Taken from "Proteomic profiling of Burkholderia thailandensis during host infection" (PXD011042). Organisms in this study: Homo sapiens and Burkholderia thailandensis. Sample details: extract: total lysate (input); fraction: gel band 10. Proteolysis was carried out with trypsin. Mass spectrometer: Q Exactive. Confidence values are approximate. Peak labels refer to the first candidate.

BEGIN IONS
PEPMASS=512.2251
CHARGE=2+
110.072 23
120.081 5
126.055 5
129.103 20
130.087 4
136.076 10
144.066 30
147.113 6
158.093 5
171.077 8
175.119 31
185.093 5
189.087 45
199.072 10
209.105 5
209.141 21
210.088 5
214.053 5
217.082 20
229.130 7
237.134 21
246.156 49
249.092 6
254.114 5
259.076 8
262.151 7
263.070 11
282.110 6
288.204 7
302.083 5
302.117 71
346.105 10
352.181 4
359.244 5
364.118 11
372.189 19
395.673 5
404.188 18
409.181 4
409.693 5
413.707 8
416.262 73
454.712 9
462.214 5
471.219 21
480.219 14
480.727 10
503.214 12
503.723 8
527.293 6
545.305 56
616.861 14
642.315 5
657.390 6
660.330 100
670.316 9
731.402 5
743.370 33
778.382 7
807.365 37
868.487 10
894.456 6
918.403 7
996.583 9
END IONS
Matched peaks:
158.093 y(1)-NH3
175.119 y(1)
189.087 a(2)
199.072 b(2)-H2O
217.082 b(2)
229.130 y(2)-NH3
246.156 y(2)
249.092 int. TM[Oxidation]
263.070 int. M[Oxidation]D
346.105 b(3)-H2O
359.244 y(3)
364.118 b(3)
372.189 y(7)-CH4SO²⁺
395.673 y(7)-NH3²⁺
404.188 y(7)²⁺
416.262 y(4)
454.712 y(8)²⁺
503.214 prec-H2O²⁺
527.293 y(5)-H2O
545.305 y(5)
642.315 y(6)-H2O
660.330 y(6)
743.370 y(7)-CH4SO
807.365 y(7)
Assignment: DTM[Oxidation]DEGIAR
Probability correct: 0.99
Other possibilities: -
Mods: oxidation on M3; Precursor error: +1.7 ppm; Bond coverage: 8 of 8; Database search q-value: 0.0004; From protein: Biopolymer transport protein ExbB (C7S16_5175, A0AAW9CLG3)